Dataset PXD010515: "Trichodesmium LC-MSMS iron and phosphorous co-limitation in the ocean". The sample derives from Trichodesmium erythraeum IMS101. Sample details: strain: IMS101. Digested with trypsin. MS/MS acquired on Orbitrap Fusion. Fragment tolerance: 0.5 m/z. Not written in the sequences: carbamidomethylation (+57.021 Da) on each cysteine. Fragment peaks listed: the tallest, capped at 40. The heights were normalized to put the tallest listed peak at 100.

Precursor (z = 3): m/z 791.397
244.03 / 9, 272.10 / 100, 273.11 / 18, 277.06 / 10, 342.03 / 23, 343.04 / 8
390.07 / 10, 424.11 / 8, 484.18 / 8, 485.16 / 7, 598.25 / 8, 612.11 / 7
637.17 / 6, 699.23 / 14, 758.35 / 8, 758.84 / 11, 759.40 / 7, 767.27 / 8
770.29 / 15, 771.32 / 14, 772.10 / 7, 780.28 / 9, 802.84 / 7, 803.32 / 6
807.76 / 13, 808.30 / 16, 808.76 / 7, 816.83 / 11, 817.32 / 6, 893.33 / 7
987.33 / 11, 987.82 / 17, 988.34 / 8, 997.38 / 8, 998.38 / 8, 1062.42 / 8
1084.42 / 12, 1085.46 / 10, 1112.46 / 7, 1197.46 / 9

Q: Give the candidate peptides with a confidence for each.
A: M(ox)EIAATSVDQILSNLASQPDPR
Conf.: confident
Other contenders: none

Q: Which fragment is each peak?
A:
272.10,y_2+
770.29,y_7+
699.23,y_6+
1084.42,y_10+
390.07,b_3+
1085.46,y_10+ isotope
277.06,b_2+
1197.46,y_11+
1062.42,b_10+
997.38,y_9+
484.18,y_4+
612.11,y_5+